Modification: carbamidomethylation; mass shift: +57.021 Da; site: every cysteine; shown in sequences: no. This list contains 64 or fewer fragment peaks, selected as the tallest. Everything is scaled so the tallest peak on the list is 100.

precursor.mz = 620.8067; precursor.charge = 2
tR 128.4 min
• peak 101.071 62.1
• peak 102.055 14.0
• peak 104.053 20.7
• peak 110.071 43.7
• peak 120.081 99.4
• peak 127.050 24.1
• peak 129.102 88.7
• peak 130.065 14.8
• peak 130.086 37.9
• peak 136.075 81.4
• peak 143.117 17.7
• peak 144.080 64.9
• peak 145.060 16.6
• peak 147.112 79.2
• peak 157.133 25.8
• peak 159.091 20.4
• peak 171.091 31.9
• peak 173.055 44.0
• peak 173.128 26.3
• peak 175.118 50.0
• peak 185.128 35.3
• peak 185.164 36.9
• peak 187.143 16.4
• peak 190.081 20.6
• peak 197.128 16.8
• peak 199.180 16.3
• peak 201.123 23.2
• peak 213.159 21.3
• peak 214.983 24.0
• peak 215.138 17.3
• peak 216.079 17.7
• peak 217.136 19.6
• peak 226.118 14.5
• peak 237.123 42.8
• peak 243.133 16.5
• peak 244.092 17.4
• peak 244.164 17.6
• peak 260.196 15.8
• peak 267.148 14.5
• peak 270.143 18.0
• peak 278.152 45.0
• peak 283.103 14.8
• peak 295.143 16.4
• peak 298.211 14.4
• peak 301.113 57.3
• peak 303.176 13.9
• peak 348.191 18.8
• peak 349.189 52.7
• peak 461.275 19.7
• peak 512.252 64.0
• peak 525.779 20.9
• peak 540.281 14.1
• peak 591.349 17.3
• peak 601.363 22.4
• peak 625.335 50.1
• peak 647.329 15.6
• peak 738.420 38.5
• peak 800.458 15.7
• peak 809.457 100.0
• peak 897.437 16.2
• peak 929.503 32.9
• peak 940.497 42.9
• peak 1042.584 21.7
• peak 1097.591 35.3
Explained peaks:
y1 147.112
y2 278.152
y3 349.189
y4 512.252
y5 625.335
y6 738.420
y7 809.457
y8 940.497
b2 173.055
b3 301.113
y1-18 129.102
y1-17 130.086
b3-18 283.103
a2 145.060
int ALL 298.211
int LYA 348.191
int ALLY 461.275
imm(Q) 101.071
imm(M) 104.053
imm(Y) 136.075
Plausible peptides: {"GDQMALLYAMK": "firm"}
Mods: none; Intensity explained: 46%; Cleavages seen: 9 of 10; Observed mass: 1239.599 Da

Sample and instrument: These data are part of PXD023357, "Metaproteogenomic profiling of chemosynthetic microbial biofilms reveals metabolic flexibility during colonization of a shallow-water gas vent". The sample: organism: microbial mat metagenome (Epsilon- and Gammaproteobacteria); material: filamentous microbial biofilm; setting: shallow-water marine gas vent, about 3 m depth; extract: total protein, Laemmli buffer and urea, in-gel trypsin digest; method: label-free nanoLC-MS/MS, C18, Q Exactive HF, data-dependent acquisition. Protein cleavage by trypsin.